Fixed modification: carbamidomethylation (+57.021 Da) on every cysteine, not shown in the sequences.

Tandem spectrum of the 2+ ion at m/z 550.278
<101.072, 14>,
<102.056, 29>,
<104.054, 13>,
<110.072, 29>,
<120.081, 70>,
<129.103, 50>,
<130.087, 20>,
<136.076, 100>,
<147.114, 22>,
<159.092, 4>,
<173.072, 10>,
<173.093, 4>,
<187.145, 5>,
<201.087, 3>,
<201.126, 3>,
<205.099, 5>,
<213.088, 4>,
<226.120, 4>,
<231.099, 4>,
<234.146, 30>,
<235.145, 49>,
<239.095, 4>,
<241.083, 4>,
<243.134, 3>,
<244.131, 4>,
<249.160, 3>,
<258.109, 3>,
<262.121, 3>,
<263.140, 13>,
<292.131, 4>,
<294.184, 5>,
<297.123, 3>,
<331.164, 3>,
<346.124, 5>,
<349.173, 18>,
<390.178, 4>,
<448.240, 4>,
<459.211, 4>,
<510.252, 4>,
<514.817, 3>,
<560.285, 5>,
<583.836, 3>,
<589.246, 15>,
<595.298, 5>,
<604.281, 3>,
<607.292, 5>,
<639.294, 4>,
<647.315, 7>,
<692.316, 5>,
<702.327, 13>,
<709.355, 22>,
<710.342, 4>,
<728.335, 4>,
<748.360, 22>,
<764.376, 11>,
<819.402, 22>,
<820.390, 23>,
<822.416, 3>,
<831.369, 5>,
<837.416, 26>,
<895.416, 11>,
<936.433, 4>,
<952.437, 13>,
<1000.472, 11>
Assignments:
  147.11 y1
  234.15 y2
  349.17 y3
  448.24 y4
  709.36 y6
  837.42 y7
  1000.47 y8
  263.14 b2
  129.10 y1-H2O
  130.09 y1-NH3
  331.16 y3-H2O
  819.40 y7-H2O
  820.39 y7-NH3
  235.15 a2
  262.12 internal-NF
  292.13 internal-YQ
  390.18 internal-QNF
  101.07 Imm-Q
  120.08 Imm-F
  136.08 Imm-Y
Top candidate: VYQNFVDSK
Certainty: 99%
Calculated monoisotopic mass: 1098.5346 Da | Intensity explained: 63% | Protein: DNA excision repair protein ERCC-6 (ERCC6, Q03468) | Organism: Homo sapiens

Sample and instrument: The sample under study is from Homo sapiens. Conditions of this sample: strain: HMEC; material: cell line. Digestion enzyme: trypsin. Fragmentation was done with HCD.